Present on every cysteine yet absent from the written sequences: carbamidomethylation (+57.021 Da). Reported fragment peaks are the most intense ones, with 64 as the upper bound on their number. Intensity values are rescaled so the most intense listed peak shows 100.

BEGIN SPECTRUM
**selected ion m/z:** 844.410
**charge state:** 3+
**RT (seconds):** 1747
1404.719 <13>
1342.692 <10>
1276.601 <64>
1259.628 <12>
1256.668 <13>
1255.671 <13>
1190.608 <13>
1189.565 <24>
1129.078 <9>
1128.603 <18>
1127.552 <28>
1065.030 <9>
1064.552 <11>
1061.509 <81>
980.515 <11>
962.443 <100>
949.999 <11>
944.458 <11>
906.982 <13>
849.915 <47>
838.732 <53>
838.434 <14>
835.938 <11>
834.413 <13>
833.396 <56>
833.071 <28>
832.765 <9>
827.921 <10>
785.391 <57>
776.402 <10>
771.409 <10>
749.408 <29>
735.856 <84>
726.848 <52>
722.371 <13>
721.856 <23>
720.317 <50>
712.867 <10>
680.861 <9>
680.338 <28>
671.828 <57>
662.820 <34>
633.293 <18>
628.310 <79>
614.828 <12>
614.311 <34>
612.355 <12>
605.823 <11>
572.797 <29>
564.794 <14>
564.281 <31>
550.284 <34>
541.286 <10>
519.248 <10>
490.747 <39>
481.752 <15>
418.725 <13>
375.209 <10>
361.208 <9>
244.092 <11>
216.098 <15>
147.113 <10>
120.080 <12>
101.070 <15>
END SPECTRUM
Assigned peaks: Q immonium at 101.07 | F immonium at 120.08 | y1 at 147.11 | a2 at 216.10 | b2 at 244.09 | b6 2+ at 375.21 | b7 2+ at 418.73 | b9-H2O 2+ at 481.75 | b9 2+ at 490.75 | y4 at 519.25 | b10 2+ at 564.28 | b5 at 612.36 | b11 2+ at 628.31 | y5 at 633.29 | b12-H2O 2+ at 662.82 | b12 2+ at 671.83 | y6 at 720.32 | b13-H2O 2+ at 726.85 | b13 2+ at 735.86 | b6 at 749.41 | b14 2+ at 785.39 | y7 at 833.40 | prec-NH3 3+ at 838.73 | b15 2+ at 849.92 | y8 at 962.44 | y9 at 1061.51 | b10 at 1127.55 | y10 at 1189.57 | y11 at 1276.60
Possible identities: {"NEVRIHSGSFQSQVELSNDQEK": "confident"}
Cleavages seen: 15 of 21; From protein: Apolipoprotein B-100 (APOB, P04114); Organism: Homo sapiens; Precursor neutral mass: 2530.208 Da; Order not fixed by the main ion series: N1-E2, V3-I5, G8-S9, D19-E21

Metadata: The sample was obtained from Homo sapiens. Proteolysis was carried out with trypsin. Peptides were fragmented with HCD.